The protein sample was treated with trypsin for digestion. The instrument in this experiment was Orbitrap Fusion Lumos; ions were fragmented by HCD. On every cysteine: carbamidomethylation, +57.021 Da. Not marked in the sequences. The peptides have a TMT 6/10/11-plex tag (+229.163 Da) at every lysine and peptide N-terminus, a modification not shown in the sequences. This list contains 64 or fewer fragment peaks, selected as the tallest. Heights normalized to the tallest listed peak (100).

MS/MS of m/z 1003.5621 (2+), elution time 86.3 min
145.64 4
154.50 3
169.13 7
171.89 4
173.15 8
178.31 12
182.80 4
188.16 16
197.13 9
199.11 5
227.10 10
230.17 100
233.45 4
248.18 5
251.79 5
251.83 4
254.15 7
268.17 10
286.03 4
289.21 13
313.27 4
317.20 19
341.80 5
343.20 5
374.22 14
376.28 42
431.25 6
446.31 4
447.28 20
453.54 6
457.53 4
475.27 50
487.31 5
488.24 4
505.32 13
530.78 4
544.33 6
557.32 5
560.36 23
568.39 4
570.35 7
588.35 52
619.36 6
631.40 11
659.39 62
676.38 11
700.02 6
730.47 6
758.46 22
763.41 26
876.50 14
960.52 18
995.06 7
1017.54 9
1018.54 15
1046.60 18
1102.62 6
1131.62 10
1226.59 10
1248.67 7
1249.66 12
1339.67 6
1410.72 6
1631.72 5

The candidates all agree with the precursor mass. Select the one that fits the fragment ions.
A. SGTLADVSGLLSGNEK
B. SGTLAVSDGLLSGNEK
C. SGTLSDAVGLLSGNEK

B, namely SGTLAVSDGLLSGNEK. The number of matched b and y ions is 14 for A, 16 for B and 13 for C.

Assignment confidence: 99%
Interpreted peaks:
ion	m/z
tag ion	230.17
a1	289.21
b1	317.20
internal GTLA	343.20
b2	374.22
y1	376.28
a3	447.28
b3	475.27
y2-H2O	487.31
y2	505.32
a4	560.36
b4-H2O	570.35
b4	588.35
y3	619.36
a5	631.40
b5	659.39
y4	676.38
a6	730.47
b6	758.46
y5	763.41
y6	876.50
b8	960.52
b9	1017.54
y8	1046.60
y10	1248.67